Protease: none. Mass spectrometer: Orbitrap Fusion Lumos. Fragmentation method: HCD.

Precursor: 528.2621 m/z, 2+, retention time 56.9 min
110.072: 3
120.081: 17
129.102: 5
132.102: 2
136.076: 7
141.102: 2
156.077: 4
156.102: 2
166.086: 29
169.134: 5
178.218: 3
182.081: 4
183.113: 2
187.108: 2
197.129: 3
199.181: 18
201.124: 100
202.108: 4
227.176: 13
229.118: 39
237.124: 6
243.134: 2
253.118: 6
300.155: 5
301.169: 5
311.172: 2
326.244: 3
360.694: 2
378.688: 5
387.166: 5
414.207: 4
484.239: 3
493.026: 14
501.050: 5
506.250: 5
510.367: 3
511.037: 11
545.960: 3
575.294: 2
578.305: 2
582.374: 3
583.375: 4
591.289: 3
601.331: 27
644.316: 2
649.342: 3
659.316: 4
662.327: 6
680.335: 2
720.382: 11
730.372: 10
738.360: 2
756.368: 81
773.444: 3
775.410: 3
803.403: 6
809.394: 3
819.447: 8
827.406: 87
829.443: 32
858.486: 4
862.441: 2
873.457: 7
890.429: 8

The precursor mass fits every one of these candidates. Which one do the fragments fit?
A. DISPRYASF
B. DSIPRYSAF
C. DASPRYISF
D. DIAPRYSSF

The answer is D. Matches (b and y ions) = 7 for A, 3 for B, 4 for C and 11 for D.

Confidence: almost certain
Explained peaks:
m/z 166.086: y1 +F
m/z 253.118: y2 +S
m/z 659.316: y5 +RYS
m/z 756.368: y6 +P
m/z 378.688: y6^2+
m/z 827.406: y7 +A
m/z 414.207: y7^2+
m/z 229.118: b2 +DI
m/z 300.155: b3 +A
m/z 803.403: b7
m/z 890.429: b8 +S
m/z 738.360: y6-H2O
m/z 809.394: y7-H2O
m/z 201.124: a2
m/z 775.410: a7
m/z 862.441: a8
m/z 591.289: int PRYSS
m/z 120.081: imm. F
m/z 136.076: imm. Y
Probable co-eluting peptide: LIVEPSREL/2 at m/z 528.31, with y1 132.102, b2 227.176, b3 326.244, y5 601.331, y6 730.372, y7 829.443